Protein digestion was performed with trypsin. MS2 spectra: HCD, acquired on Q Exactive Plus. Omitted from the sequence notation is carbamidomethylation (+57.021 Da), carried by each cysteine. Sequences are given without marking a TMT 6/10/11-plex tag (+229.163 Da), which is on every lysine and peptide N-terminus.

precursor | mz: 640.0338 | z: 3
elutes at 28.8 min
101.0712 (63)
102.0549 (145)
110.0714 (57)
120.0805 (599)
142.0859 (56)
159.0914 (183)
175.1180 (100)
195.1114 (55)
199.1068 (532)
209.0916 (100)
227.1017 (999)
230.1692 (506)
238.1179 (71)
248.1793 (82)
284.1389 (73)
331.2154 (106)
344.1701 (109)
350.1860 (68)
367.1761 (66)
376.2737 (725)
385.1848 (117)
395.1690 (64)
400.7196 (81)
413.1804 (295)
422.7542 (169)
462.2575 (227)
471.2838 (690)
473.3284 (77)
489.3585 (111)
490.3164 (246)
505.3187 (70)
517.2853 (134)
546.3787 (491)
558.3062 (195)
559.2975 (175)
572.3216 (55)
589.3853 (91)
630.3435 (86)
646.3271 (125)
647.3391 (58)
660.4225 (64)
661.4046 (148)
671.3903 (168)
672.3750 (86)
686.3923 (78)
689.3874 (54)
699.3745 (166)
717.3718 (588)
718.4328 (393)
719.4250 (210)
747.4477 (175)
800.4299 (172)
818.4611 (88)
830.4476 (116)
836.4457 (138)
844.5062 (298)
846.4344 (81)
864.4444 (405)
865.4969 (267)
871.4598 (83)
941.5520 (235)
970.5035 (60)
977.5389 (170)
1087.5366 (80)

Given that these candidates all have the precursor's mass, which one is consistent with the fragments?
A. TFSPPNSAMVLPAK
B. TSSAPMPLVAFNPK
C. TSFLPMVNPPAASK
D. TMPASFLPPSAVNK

D; TMPASFLPPSAVNK. Matched b and y ions per candidate: 2 for A, 3 for B, 3 for C and 15 for D.

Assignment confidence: firm, 99%
Fragment matches: y1 = 376.2737, y2 = 490.3164, y3 = 589.3853, y4 = 660.4225, y5 = 747.4477, y6 = 844.5062, y6²⁺ = 422.7542, y7 = 941.5520, y7²⁺ = 471.2838, b1 = 331.2154, b2 = 462.2575, b4 = 630.3435, b5 = 717.3718, b6 = 864.4444, b7 = 977.5389, y11-H2O²⁺ = 671.3903, b5-H2O = 699.3745, b6-H2O = 846.4344, a6 = 836.4457, int. PP = 195.1114, F immonium = 120.0805, cleaved tag = 230.1692